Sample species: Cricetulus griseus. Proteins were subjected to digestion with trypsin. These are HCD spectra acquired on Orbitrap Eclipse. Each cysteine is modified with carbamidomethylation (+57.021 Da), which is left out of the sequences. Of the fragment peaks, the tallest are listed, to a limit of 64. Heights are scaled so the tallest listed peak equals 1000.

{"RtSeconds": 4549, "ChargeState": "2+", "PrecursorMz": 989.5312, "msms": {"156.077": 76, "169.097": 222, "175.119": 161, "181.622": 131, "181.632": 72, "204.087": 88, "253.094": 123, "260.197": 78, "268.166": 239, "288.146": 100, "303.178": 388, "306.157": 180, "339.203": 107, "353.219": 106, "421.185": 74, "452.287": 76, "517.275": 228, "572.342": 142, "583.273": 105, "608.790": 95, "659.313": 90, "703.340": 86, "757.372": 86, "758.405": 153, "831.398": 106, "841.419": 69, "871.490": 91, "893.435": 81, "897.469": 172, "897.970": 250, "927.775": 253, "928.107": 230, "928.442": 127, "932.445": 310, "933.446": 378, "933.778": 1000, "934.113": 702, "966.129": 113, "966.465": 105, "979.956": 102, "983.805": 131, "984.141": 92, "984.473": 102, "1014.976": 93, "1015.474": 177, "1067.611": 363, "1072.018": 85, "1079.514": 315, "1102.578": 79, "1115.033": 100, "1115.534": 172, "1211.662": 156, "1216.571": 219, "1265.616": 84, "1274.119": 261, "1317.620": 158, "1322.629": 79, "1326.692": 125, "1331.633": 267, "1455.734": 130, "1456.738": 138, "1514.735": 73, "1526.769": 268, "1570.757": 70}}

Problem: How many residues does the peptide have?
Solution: Residues: 21.

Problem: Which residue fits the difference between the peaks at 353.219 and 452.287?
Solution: Observed 99.068, residue mass 99.068, matched to valine (V).

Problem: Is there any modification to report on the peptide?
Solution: Negative.

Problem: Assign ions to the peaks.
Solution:
260.197 → y2
572.342 → y6
758.405 → y8
871.490 → y9
1067.611 → y11
1211.662 → y13
1326.692 → y14
1455.734 → y15
1526.769 → y16
897.469 → y19++
353.219 → b4
452.287 → b5
893.435 → b10-H2O
897.970 → y19++ M+1
1456.738 → y15 M+1

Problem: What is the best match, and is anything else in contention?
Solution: ALPAVAEDGSPVLGEGPASLK (secure)

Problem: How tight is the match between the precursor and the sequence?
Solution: m/z calculated: 989.5282. Resulting error: +3.0 ppm.